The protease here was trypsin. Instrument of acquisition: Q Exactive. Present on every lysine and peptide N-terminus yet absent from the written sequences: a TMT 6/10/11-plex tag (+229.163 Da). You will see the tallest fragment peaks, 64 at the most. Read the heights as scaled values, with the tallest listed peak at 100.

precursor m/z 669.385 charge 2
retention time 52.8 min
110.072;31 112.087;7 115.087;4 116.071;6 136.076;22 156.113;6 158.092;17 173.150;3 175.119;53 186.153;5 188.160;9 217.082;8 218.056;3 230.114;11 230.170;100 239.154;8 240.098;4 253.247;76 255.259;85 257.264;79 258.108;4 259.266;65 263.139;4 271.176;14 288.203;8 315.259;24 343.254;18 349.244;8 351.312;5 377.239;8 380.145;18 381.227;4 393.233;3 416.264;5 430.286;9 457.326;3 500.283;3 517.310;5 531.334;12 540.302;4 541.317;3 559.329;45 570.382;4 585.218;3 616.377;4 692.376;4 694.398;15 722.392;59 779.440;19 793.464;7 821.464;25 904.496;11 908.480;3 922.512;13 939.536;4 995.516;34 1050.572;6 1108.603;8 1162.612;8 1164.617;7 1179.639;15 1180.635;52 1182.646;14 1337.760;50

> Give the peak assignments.
230.170  intact tag
722.392  b4
175.119  y1
1337.760  precursor
559.329  b3
995.516  y8
821.464  b5
315.259  a1
136.076  imm(Y)
779.440  y6
380.145  internal SEY
343.254  b1
158.092  y1-NH3
694.398  a4
271.176  y2-NH3
922.512  b6
531.334  a3
904.496  b6-H2O
430.286  b2
288.203  y2
112.087  imm(R-NH3)
793.464  a5
1050.572  b7
517.310  y4
416.264  y3
616.377  y5
500.283  y4-NH3
908.480  y7
541.317  b3-H2O

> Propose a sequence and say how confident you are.
ISEYVTQLR (0.99)

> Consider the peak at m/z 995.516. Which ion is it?
mz=995.516; ion=y8; description=the last 8 residues (SEYVTQLR), charge 1+

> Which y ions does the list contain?
y1, y2, y3, y4, y5, y6, y7 and y8.

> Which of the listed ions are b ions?
b1, b2, b3, b4, b5, b6 and b7.